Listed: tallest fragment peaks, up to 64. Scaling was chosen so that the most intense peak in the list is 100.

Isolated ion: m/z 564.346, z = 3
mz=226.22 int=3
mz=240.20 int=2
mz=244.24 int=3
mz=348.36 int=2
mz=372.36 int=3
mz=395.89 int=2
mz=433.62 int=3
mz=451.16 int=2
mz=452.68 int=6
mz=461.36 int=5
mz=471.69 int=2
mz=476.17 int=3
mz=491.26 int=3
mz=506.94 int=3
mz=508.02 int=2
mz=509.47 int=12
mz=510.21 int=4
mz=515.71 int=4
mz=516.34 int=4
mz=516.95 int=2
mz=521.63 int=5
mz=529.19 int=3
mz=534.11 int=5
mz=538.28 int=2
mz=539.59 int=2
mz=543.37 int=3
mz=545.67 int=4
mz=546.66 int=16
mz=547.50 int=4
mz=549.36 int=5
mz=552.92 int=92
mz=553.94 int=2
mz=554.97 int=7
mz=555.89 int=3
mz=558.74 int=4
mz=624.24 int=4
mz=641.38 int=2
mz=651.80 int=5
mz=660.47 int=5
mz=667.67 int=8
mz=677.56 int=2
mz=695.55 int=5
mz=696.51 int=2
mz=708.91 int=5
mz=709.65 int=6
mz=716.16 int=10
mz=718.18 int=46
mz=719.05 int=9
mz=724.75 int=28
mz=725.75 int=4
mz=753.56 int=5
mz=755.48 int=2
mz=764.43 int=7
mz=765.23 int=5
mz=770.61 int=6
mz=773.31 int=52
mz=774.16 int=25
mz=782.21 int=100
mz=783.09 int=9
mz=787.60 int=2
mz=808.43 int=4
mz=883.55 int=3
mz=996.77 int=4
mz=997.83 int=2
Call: KQTALVELLK(cm)HKPK
Confidence: 75%
Lower-ranked matches: something unlisted, 25%
Neutral mass: 1690.016 Da
Explained peaks: y2 244.24, y3 372.36, y7²⁺ 461.36, y4 509.47, b6 641.38, y11²⁺ 667.67, y5 695.55, y5 iso1 696.51, y12²⁺ 718.18, b12²⁺ 724.75, b7 770.61, b13²⁺ 773.31, y13²⁺ 782.21, b8 883.55, b9 996.77, b9 iso1 997.83

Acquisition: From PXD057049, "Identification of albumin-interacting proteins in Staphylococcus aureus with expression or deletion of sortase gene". Species of origin: Staphylococcus aureus. Sample conditions: genotype: srtA deletion; treatment: albumin bait; extract: albumin pull-down. Proteolytic enzyme: trypsin. Run on LTQ Orbitrap Elite, fragmented with CID. Fragment tolerance: 0.5 m/z.